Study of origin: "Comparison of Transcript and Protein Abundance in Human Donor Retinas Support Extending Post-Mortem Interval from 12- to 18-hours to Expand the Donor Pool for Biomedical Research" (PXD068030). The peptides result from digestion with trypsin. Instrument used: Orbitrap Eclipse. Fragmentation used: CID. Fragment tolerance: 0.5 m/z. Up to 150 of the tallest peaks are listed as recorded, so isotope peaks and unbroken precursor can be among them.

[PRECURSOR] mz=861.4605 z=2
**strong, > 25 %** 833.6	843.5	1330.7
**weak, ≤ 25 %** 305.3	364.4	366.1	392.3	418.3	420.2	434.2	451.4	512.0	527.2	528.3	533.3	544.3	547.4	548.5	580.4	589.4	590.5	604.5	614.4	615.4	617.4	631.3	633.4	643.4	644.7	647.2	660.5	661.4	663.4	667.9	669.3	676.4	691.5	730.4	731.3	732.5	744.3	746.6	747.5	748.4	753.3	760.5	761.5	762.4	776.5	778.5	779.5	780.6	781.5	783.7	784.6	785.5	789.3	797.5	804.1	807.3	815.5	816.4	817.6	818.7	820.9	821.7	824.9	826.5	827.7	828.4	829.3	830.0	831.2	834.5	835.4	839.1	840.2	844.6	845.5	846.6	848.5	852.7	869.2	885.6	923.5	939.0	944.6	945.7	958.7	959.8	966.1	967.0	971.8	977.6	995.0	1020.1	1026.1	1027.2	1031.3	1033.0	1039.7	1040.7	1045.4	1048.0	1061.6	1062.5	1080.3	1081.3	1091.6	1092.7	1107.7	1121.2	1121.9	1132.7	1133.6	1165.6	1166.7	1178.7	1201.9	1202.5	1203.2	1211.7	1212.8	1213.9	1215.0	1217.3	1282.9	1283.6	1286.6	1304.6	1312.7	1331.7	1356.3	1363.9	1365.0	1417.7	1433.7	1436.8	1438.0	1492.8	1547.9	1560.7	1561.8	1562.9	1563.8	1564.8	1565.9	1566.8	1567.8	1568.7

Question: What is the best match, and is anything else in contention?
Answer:
1) [TMTpro]-SPTAPSVFSPTGNR (confidence 0.99)

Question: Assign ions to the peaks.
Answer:
- 392.3: b1
- 544.3: y5
- 590.5: b3
- 631.3: y6
- 633.4: a4
- 643.4: b4-H2O
- 661.4: b4
- 730.4: a5
- 760.5: y7-H2O
- 778.5: y7
- 779.5: y7 13C
- 817.6: a6
- 845.5: b6
- 846.6: b6 13C
- 944.6: b7
- 1061.6: y10
- 1062.5: y10 13C
- 1091.6: b8
- 1092.7: b8 13C
- 1132.7: y11
- 1133.6: y11 13C
- 1178.7: b9
- 1330.7: y13
- 1331.7: y13 13C
- 1547.9: b13

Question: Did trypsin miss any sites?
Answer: There are none.

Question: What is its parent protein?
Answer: Negative elongation factor A (NELFA, Q9H3P2), residues 225 to 238.

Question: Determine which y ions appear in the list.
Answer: y5, y6, y7, y10, y11 and y13.